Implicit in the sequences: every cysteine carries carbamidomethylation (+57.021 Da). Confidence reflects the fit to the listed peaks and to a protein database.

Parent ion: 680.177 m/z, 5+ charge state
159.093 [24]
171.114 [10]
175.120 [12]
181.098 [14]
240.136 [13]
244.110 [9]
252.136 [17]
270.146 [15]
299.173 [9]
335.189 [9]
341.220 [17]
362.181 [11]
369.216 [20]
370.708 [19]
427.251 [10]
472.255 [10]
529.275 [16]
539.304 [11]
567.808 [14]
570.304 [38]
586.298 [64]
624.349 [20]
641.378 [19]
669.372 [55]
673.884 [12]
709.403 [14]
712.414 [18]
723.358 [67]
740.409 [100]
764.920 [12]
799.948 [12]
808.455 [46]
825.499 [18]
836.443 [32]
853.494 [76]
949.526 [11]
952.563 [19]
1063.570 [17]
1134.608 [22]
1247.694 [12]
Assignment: RGEGLGVALVESGWGSLLPTAVIANLLHGGPAER, firm
Modifications: none
Formula: C151H246N44O45
Calculated mass: 3395.8314 Da
Intensity explained: 96%
Protein: Amyloid-beta A4 precursor protein-binding family A member 3 (APBA3, O96018)
Residues: 401-434
Taxon: Homo sapiens
Precursor neutral mass: 3395.849 Da
Peak annotations: 175.120 (y_1), 472.255 (y_4), 529.275 (y_5), 586.298 (y_6), 723.358 (y_7), 362.181 (y_7++), 836.443 (y_8), 949.526 (y_9), 1063.570 (y_10), 1134.608 (y_11), 567.808 (y_11++), 1247.694 (y_12), 624.349 (y_12++), 673.884 (y_13++), 709.403 (y_14++), 808.455 (y_16++), 539.304 (y_16+++), 570.304 (b_6), 669.372 (b_7), 335.189 (b_7++), 740.409 (b_8), 370.708 (b_8++), 853.494 (b_9), 427.251 (b_9++), 952.563 (b_10), 799.948 (y_16-NH3++), 641.378 (a_7), 712.414 (a_8), 825.499 (a_9), 171.114 (int GL), 244.110 (int GW), 252.136 (int PTA-H2O), 270.146 (int PTA), 299.173 (int IAN), 341.220 (int NLL), 369.216 (int PTAV), 159.093 (imm(W))

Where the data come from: The biological source of the sample is Homo sapiens. Protease used: trypsin. Fragmentation | HCD.